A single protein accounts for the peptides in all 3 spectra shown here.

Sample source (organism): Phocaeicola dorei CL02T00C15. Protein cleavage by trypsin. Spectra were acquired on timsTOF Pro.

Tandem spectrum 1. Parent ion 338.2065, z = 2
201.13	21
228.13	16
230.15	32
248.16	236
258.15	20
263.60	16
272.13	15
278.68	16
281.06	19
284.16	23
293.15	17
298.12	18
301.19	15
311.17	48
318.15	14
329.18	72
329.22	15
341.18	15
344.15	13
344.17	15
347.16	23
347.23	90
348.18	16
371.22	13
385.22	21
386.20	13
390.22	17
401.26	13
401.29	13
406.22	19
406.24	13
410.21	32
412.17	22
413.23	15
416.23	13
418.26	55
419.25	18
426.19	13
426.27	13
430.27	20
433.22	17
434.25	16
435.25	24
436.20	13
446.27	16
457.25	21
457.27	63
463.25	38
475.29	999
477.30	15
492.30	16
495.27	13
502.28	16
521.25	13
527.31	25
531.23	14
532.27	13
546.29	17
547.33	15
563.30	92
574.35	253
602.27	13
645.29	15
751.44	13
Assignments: y(2)+ +TK 248.16, y(3)+ +V 347.23, y(4)+ +A 418.26, y(5)+ +G 475.29, y(6)+ +V 574.35, b(3)+ +TVG 258.15, b(4)+ +A 329.18, y(3)-H2O+ 329.22, y(5)-H2O+ 457.27, y(6)-H2O++ 278.68, a(4)+ 301.19, int. VGA 228.13
Leading candidate: TVGAVTK (98%)

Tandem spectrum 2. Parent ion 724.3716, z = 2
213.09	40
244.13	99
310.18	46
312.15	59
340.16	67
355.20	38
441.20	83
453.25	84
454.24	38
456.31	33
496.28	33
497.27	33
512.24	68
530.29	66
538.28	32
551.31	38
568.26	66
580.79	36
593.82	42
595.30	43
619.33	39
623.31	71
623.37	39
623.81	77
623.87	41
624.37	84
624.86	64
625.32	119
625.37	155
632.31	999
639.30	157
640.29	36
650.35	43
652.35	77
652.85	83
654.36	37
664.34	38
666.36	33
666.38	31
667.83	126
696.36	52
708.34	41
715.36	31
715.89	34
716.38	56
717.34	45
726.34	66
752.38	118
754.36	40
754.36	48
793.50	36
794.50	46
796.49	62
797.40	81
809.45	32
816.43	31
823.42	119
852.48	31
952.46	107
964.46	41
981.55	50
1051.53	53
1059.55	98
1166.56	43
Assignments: y(2)+ +YK 310.18, y(4)+ +EE 568.26, y(5)+ +A 639.30, y(6)+ +L 752.38, y(7)+ +A 823.42, y(8)+ +E 952.46, y(9)+ +V 1051.53, y(10)+ +D 1166.56, y(11)++ +P 632.31, y(12)++ +A 667.83, b(5)+ 496.28, b(6)+ +E 625.32, b(7)+ +A 696.36, b(8)+ +L 809.45, y(11)-H2O++ 623.31, prec-H2O++ 715.36, int. PD 213.09, int. PDV 312.15, int. PDVE 441.20, int. PDVEA 512.24, y(11)-H2O++ iso1 623.81
Leading candidate: IAPDVEALAEEYK (99%)

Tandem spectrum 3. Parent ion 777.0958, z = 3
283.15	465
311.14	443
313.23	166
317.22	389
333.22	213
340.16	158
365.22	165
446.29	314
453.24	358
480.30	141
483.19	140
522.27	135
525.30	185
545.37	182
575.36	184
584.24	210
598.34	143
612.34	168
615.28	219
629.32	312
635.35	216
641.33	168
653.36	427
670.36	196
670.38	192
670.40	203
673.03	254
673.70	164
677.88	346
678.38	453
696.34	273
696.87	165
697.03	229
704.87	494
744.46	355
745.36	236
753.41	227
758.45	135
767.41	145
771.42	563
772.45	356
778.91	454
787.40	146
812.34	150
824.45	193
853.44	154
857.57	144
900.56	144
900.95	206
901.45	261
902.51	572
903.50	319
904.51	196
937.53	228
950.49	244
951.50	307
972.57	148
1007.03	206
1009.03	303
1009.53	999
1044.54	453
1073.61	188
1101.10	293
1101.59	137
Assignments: y(3)+ +IGK 317.22, y(7)+ 772.45, y(12)++ 696.87, y(15)++ +EAL 853.44, y(18)++ +PDV 1009.03, y(19)++ +A 1044.54, b(3)+ +KIA 313.23, b(5)+ +PD 525.30, b(7)+ +VE 753.41, b(8)+ +A 824.45, b(9)+ +L 937.53, b(16)++ 900.95, b(17)++ +V 950.49, b(18)++ +I 1007.03, y(17)-H2O++ 951.50, prec-NH3+++ 771.42, b(16)++ iso1 901.45
Leading candidate: KIAPDVEALAEEYKDQVIIGK (99%)

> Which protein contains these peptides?
Thioredoxin (trxA, A0A076IT73).

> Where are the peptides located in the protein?
KIAPDVEALAEEYKDQVIIGK (34-54), IAPDVEALAEEYK (35-47), TVGAVTK (87-93).

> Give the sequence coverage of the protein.
27% coverage, from 28 of 104 residues.